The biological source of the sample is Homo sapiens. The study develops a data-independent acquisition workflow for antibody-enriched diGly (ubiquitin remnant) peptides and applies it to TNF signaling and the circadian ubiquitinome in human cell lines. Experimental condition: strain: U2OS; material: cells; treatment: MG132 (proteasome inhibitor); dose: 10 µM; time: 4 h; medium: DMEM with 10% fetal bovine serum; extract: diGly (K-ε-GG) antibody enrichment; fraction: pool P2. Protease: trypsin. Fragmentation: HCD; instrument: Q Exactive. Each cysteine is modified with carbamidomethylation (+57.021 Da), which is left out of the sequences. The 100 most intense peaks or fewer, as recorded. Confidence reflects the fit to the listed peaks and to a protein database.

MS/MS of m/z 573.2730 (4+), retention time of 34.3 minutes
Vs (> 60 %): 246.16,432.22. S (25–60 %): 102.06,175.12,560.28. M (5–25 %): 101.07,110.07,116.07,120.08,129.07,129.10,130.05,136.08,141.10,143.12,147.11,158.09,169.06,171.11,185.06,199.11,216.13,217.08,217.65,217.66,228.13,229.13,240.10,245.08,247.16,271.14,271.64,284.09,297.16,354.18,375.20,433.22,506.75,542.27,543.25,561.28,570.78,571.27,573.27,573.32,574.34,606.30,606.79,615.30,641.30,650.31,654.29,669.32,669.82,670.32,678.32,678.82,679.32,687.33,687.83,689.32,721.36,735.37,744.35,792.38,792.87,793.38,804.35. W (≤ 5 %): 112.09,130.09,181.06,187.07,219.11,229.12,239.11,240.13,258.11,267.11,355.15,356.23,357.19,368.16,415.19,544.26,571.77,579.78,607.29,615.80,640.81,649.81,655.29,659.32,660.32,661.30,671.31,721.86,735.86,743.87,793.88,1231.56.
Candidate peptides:
  QK(gg)GSYLTHEASGLDEQGEAR (99%)
Molecular formula: C94H148N30O37; Theoretical neutral mass: 2289.0622 Da; Precursor error: +0.3 ppm; Protein match: Cell adhesion molecule 4 (CADM4, Q8NFZ8); Position in protein: 351-370; Taxon: Homo sapiens; Measured neutral mass: 2289.063 Da
Peak labels:
* 101.07 = a1
* 102.06 = Imm-E
* 110.07 = Imm-H
* 112.09 = Imm-R-NH3
* 136.08 = Imm-Y
* 143.12 = internal GL-CO
* 158.09 = y1-NH3
* 169.06 = internal GE-H2O
* 171.11 = internal GL
* 175.12 = y1
* 187.07 = internal GE
* 217.08 = internal DE-CO
* 229.12 = internal LD
* 229.13 = y2-NH3
* 239.11 = internal TH
* 240.10 = internal EQ-H2O
* 245.08 = internal DE
* 246.16 = y2
* 247.16 = y2 13C
* 258.11 = internal EQ
* 267.11 = internal HE
* 271.64 = y5-H2O++
* 354.18 = b2-NH3
* 357.19 = y3-H2O
* 368.16 = internal THE
* 375.20 = y3
* 415.19 = y4-NH3
* 432.22 = y4
* 433.22 = y4 13C
* 506.75 = b8-NH3++
* 542.27 = y5-H2O
* 543.25 = y5-NH3
* 544.26 = y5-NH3 13C
* 560.28 = y5
* 561.28 = y5 13C
* 570.78 = b9-H2O++
* 579.78 = b9++
* 606.30 = b10-H2O++
* 606.79 = b10-H2O++ 13C
* 607.29 = b10-H2O++ 13C2
* 615.30 = b10++
* 615.80 = b10++ 13C
* 649.81 = b11-H2O++
* 661.30 = b5-NH3
* 678.32 = b5
* 687.33 = b12++
* 687.83 = b12++ 13C
* 689.32 = y6
* 743.87 = b13++
* 792.38 = b14-H2O++
* 792.87 = b14-NH3++
* 793.38 = b14-NH3++ 13C
* 793.88 = b14-NH3++ 13C2
* 804.35 = y7